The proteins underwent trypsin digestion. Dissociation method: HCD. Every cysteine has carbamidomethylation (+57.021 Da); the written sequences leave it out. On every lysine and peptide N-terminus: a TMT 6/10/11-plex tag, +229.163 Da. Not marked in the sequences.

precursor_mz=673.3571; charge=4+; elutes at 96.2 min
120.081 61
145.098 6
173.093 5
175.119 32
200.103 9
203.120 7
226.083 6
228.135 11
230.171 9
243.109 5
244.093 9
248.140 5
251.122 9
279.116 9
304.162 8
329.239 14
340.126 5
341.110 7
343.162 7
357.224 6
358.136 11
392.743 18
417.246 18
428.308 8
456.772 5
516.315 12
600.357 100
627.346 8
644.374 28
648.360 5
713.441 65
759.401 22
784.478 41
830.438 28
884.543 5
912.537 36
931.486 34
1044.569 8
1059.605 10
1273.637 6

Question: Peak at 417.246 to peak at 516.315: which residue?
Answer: The gap is 99.069, which matches valine (V), residue mass 99.068.

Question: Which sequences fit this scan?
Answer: VVGDLAQFMVQNDLTADQVLER
Confidence: 99%

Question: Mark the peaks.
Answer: {"120.081": "immonium F", "145.098": "TA-28 internal", "173.093": "TA internal", "175.119": "y1", "200.103": "AQ internal", "228.135": "VQ internal", "230.171": "whole tag", "243.109": "QN internal", "244.093": "DQ internal", "251.122": "FM-28 internal", "279.116": "FM internal", "304.162": "y2", "329.239": "b1", "343.162": "NDL internal", "358.136": "QND internal", "417.246": "y3", "428.308": "b2", "516.315": "y4", "600.357": "b4", "627.346": "y5-17", "644.374": "y5", "713.441": "b5", "759.401": "y6", "784.478": "b6", "830.438": "y7", "884.543": "a7", "912.537": "b7", "931.486": "y8", "1044.569": "y9", "1059.605": "b8", "1273.637": "y11"}

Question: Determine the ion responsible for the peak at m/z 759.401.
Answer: Ion y6 is the peak at m/z 759.401: the last 6 residues (DQVLER), charge 1+.

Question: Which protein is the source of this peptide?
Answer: Pyruvate carboxylase (Pcb, Q0E9E2), residues 932 to 953 (other genes whose proteins hold it: 1).